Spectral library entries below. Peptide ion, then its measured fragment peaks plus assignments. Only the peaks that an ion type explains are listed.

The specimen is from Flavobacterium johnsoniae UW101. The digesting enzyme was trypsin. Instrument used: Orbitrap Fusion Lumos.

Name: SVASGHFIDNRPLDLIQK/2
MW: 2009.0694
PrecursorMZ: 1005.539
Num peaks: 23
159.11 46 a2
187.11 13 b2
257.16 25 y2-H2O
258.14 43 b3
275.17 33 y2
326.17 17 internal PLD
342.16 15 internal GHF
501.34 19 y4
511.26 35 a6
521.25 18 b6-H2O
539.26 37 b6
686.32 30 b7
755.37 100 b14++
811.92 24 b15++
826.50 22 y7
868.46 29 b16++
914.43 24 b9
997.03 22 p-NH3++
1096.64 82 y9
1211.67 40 y10
1324.75 36 y11
1471.82 46 y12
1509.74 61 b14
Probability: 99%

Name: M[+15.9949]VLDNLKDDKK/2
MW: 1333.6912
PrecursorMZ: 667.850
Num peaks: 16
129.10 35 y1-H2O
130.09 16 y1-NH3
147.11 34 y1
219.12 100 a2
247.11 41 b2
257.20 11 y2-H2O
275.21 43 y2
360.19 28 b3
505.26 18 y4
544.80 16 y9++
635.85 55 p-CH4SO++
860.48 14 y7
975.51 41 y8
996.50 14 b9-CH4SO
1060.50 16 b9
1088.59 71 y9
Probability: 99%

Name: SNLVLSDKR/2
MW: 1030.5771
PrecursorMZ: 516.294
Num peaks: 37
173.13 1 internal LS-CO
174.09 4 a2
175.12 18 y1
184.07 2 b2-H2O
185.05 10 b2-NH3
185.16 11 internal LV-CO
200.14 3 internal NL-CO
201.12 2 internal LS
202.08 100 b2
213.16 4 internal LV
228.13 2 internal NL
286.19 2 y2-NH3
287.17 5 a3
297.15 2 b3-H2O
298.14 2 b3-NH3
300.68 2 y5-H2O++
303.21 68 y2
309.68 5 y5++
315.17 52 b3
359.22 3 y6++
386.24 4 a4
396.22 2 b4-H2O
397.21 2 b4-NH3
414.23 8 b4
415.76 6 y7++
418.24 4 y3
464.26 2 y8-NH3++
472.78 2 y8++
488.25 2 y4-NH3
505.27 23 y4
527.32 2 b5
600.35 2 y5-H2O
601.32 2 y5-NH3
618.35 94 y5
699.41 2 y6-H2O
717.42 76 y6
830.50 29 y7
Probability: 99%